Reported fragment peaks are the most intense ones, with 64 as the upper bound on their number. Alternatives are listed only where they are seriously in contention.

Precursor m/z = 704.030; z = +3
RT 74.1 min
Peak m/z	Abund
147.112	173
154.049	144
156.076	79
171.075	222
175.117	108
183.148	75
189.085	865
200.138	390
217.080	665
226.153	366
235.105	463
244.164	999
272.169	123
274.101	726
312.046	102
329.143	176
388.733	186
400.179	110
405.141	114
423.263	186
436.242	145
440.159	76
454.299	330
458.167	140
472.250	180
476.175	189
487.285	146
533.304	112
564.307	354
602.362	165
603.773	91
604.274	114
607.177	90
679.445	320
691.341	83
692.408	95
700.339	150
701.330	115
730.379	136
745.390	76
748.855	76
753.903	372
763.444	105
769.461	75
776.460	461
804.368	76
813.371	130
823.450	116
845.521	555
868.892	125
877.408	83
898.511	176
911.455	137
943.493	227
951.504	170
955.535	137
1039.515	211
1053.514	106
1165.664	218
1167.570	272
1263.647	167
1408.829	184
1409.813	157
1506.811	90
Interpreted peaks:
- y1, 147.112
- a2, 189.085
- internal-AK, 200.138
- b2, 217.080
- y2-H2O, 226.153
- y2, 244.164
- b3, 274.101
- b4, 405.141
- y8-H3PO4++, 423.263
- y4, 454.299
- b5-H2O, 458.167
- y8++, 472.250
- b5, 476.175
- internal-PPLQQ, 564.307
- b6, 604.274
- y6, 679.445
- internal-PS(ph)PKPI, 700.339
- b7, 701.330
- y13-NH3++, 745.390
- y13++, 753.903
- y8-H3PO4, 845.521
- b16-NH3++, 868.892
- b16++, 877.408
- y17-H3PO4++, 898.511
- b9, 911.455
- y8, 943.493
- b10, 1039.515
- b11, 1167.570
- y13-H3PO4, 1408.829
Putative peptide: SEGMAKPPLQQPS(ph)PKPIPK, 99%
Modifications: phosphorylation on S13; Elemental formula: C91H153N24O29PS; Explained intensity: 64%; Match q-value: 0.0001; Organism: Rattus norvegicus; Precursor neutral mass: 2109.068 Da; Residues the ladder does not order: S1-E2, P8-L9, P12-S13, P14-K15

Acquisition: Organisms in this study: Macaca mulatta and Rattus norvegicus. Digestion protease: trypsin. Instrument used: Q Exactive.